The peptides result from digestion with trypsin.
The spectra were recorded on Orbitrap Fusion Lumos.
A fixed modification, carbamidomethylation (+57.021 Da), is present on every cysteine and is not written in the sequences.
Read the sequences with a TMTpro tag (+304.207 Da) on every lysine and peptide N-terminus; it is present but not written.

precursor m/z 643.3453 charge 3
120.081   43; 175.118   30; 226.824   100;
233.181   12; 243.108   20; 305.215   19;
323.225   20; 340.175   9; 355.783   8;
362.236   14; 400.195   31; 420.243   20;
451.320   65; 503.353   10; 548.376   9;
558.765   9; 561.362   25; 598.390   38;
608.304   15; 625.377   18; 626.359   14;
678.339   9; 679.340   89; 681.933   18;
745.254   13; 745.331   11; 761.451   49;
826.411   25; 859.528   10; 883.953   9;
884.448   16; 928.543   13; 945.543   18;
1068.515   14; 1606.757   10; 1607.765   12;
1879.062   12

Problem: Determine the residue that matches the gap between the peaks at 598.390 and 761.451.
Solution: With a residue mass of 163.063, tyrosine (Y) matches the gap of 163.061.

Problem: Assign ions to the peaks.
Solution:
451.320	y1 +K
598.390	y2 +F
761.451	y3 +Y
420.243	b1 +N(deam)
608.304	b3 +MG
679.340	b4 +A
826.411	b5 +F
1068.515	b7 +QN
243.108	int. QN
120.081	F immonium
305.215	cleaved tag

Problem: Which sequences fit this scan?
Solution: N(deam)MGAFQNVYFK [almost certain, 99%]

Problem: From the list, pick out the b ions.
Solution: b1, b3, b4, b5 and b7.